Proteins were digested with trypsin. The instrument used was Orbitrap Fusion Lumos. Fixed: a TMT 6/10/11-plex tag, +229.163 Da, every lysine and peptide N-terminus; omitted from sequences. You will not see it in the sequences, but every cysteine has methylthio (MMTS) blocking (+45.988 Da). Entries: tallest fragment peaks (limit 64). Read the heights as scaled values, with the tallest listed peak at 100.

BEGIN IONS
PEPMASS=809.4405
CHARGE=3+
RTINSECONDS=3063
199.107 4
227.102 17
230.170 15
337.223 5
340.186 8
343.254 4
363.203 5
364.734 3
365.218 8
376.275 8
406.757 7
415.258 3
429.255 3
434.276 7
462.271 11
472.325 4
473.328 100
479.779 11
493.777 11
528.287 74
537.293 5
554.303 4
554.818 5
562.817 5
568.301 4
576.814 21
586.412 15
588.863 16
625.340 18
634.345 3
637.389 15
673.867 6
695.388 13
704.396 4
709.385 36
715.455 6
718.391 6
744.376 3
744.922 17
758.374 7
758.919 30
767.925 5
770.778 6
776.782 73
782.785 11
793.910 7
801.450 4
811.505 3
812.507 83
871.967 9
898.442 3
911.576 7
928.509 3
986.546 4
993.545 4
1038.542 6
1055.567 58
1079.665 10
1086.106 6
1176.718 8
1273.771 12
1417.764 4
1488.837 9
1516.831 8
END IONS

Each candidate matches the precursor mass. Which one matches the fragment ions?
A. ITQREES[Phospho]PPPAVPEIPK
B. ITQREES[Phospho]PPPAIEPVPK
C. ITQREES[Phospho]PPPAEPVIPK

It's A: ITQREES[Phospho]PPPAVPEIPK.

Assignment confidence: confident
Matched peaks:
376.275 y1
473.328 y2
586.412 y3
715.455 y4
812.507 y5
406.757 y5++
911.576 y6
1079.665 y8
1176.718 y9
588.863 y9++
1273.771 y10
637.389 y10++
343.254 b1
364.734 b4++
429.255 b5++
986.546 b6
493.777 b6++
758.374 b11++
993.545 y16-H3PO4++
1055.567 b7-H3PO4
528.287 b7-H3PO4++
576.814 b8-H3PO4++
625.340 b9-H3PO4++
673.867 b10-H3PO4++
1417.764 b11-H3PO4
709.385 b11-H3PO4++
1516.831 b12-H3PO4
758.919 b12-H3PO4++
871.967 b14-H3PO4++
928.509 b15-H3PO4++
776.782 prec-H3PO4+++
199.107 PE-CO internal
227.102 PE internal
340.186 PEI internal
363.203 PPPA internal
365.218 PPAV internal
462.271 PPPAV internal
230.170 tag ion